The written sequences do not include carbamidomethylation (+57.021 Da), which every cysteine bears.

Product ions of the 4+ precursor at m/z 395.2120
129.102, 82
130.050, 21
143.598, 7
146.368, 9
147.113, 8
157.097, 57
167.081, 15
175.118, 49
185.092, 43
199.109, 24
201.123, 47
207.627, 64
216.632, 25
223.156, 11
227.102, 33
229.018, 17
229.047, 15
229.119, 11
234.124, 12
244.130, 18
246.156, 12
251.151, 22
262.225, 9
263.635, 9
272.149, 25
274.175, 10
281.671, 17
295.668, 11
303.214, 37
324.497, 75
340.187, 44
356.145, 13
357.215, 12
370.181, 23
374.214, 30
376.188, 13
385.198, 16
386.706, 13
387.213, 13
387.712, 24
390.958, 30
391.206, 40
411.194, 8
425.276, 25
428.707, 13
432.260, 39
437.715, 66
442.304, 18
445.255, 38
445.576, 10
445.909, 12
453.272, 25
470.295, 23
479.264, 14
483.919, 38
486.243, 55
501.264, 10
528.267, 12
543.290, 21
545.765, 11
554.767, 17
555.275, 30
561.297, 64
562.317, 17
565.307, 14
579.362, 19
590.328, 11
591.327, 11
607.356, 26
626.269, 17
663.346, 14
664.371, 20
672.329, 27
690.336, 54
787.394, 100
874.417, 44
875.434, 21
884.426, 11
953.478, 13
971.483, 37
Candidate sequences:
1. KDLLHPSPEEEKR | very strong, 99%
Precursor mass error: -1.3 ppm
Bonds covered: 12 of 12
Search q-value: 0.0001
From protein: Small ribosomal subunit protein eS27 (RPS27, P42677)
Residues: 5-17
Organism: Homo sapiens
Residues the ladder does not order: none
Peaks accounted for: y6 = 787.394, y8(3+) = 324.497, y7(2+) = 437.715, y4 = 561.297, y3-18(2+) = 207.627, int(PS-28) = 157.097, y8(2+) = 486.243, y5 = 690.336, y1 = 175.118, int(DL-28) = 201.123, y7 = 874.417, b3-17 = 340.187, int(PS) = 185.092, prec-17(4+) isotope = 391.206, y3 = 432.260, y12(3+) = 483.919, y8 = 971.483, y2 = 303.214, b2-17 = 227.102, prec-17(4+) = 390.958, y5-18 = 672.329, b5 = 607.356, y4-18(2+) = 272.149, y3(2+) = 216.632, b4-17 = 453.272, b7-17(2+) = 387.712, y9(3+) = 370.181, b4 = 470.295, int(LH) = 251.151, y4-18 = 543.290, a5 = 579.362, b2 = 244.130, a4 = 442.304, y9(2+) = 554.767, y6-18(2+) = 385.198, int(PS-18) = 167.081, int(DLLH) = 479.264, int(PEE) = 356.145, y8-18 = 953.478, y7-18(2+) = 428.707, b7-18(2+) = 387.213, y11(3+) isotope = 445.909, b3 = 357.215, b5-17(2+) = 295.668, int(DL) = 229.119, int(LH-28) = 223.156, b5-17 = 590.328, y9-18(2+) = 545.765, y11(3+) = 445.576, y2-17(2+) = 143.598

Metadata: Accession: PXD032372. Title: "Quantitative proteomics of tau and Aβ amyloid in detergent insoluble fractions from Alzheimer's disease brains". Organism(s): Homo sapiens. Proteins were proteolysed with Lys-N. Acquisition: HCD on Orbitrap Eclipse.